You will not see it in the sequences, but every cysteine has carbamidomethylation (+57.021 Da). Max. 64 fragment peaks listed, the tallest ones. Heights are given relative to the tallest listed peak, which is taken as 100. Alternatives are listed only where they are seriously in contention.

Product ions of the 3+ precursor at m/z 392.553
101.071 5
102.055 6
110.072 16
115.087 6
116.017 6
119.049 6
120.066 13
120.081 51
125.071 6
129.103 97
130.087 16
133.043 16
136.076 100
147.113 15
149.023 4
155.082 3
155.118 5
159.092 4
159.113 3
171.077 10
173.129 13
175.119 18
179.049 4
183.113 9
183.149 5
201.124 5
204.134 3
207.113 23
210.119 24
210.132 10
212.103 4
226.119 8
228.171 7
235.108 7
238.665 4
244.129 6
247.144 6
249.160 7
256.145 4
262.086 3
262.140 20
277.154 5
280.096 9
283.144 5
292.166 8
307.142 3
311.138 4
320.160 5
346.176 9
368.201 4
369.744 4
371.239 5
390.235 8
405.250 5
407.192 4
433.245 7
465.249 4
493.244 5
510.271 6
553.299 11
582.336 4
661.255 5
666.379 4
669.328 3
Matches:
- KAYFIYKDK | very high, 99%
PTMs: none; Calculated monoisotopic mass: 1174.6386 Da; Explained intensity: 53%; Precursor neutral mass: 1174.637 Da
Matched peaks:
ion	m/z
F immonium	120.081
y1-H2O	129.103
y1-NH3	130.087
Y immonium	136.076
y1	147.113
b2-NH3	183.113
y2-H2O	244.129
y2	262.140
y4++	277.154
b3-NH3	346.176
y3	390.235
internal IYK	405.250
internal YKD	407.192
b4-NH3	493.244
b4	510.271
y4	553.299
y5	666.379

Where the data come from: The specimen is from Macrostomum lignano. Experimental condition: strain: DV1. Enzymatic digestion was performed using trypsin. Instrument: Q Exactive (fragmentation by HCD).